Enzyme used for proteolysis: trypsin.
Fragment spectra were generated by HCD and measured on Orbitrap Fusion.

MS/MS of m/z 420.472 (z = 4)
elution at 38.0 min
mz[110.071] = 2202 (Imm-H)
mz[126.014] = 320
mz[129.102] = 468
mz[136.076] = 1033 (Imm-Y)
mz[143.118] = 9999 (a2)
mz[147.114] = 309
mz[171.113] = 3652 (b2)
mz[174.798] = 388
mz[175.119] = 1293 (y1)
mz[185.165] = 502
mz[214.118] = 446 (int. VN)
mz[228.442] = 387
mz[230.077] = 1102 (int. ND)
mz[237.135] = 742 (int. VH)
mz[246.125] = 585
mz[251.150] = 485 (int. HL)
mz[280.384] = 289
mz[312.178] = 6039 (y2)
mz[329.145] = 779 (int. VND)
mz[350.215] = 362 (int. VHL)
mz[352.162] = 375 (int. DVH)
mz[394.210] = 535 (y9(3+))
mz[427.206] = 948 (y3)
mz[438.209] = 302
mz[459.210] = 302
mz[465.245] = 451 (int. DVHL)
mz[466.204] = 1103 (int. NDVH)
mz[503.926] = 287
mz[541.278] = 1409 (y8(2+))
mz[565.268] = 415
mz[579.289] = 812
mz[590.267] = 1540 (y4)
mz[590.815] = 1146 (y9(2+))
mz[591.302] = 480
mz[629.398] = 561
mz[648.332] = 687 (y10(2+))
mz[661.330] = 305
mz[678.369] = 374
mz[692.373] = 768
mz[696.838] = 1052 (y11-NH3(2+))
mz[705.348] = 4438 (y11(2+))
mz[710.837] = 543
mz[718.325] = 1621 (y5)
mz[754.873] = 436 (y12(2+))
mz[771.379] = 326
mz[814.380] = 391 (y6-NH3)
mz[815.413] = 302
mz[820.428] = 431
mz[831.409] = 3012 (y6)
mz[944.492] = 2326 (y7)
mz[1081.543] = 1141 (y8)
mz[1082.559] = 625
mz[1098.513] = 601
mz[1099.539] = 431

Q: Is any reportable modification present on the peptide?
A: Yes, specifically deamidation on N12.

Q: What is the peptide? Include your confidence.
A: VAVNDVHLLQYN[Deamidated]HR
How sure: almost certain

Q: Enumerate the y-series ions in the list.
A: y1, y2, y3, y4, y5, y6, y7, y8, y9, y10, y11 and y12.